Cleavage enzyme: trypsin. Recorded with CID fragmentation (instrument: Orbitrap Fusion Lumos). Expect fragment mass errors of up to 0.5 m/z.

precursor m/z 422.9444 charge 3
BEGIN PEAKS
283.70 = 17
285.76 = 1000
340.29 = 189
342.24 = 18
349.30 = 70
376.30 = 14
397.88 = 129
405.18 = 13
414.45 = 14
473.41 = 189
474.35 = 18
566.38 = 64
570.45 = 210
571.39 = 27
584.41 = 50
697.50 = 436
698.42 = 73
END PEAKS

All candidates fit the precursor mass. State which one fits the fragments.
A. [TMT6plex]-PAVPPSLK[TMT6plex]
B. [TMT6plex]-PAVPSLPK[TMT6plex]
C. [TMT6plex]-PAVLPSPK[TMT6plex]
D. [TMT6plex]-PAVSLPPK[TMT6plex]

Answer: D
b and y ions matched: 2 for A, 3 for B, 3 for C and 8 for D.

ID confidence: very strong, 99%
Interpreted peaks:
- y1, 376.30
- y2, 473.41
- y3, 570.45
- y3^2, 285.76
- b4, 584.41
- b5, 697.50
- b5^2, 349.30
- b6^2, 397.88
- b4-H2O, 566.38
- b5-H2O^2, 340.29
- y2 M+1, 474.35
- y3 M+1, 571.39
- b5 M+1, 698.42